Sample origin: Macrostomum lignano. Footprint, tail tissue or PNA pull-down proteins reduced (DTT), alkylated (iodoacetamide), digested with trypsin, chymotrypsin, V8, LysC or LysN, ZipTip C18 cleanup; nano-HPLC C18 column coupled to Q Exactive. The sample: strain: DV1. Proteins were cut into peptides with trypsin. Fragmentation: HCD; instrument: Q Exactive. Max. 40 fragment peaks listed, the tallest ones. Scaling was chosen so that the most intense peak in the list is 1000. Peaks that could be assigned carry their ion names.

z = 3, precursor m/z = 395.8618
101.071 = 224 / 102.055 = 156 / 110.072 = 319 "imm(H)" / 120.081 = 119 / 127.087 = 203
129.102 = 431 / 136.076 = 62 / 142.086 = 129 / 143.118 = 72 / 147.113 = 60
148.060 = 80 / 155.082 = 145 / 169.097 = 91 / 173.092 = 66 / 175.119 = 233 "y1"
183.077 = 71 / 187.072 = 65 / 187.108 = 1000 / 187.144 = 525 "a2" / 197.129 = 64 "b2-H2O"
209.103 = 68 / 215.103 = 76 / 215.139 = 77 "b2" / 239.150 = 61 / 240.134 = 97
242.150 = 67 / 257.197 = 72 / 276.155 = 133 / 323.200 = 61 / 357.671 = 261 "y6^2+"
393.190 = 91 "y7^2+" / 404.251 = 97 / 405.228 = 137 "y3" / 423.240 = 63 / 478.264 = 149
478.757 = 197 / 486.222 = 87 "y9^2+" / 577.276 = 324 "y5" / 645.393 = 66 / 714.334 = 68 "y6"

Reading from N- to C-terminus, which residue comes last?
Arginine, symbol R.

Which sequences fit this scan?
TLADAHGDVMR (near certain, 99%)

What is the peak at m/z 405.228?
That peak, m/z 405.228, is y3: the last 3 residues (VMR), charge 1+.

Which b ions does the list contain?
b2.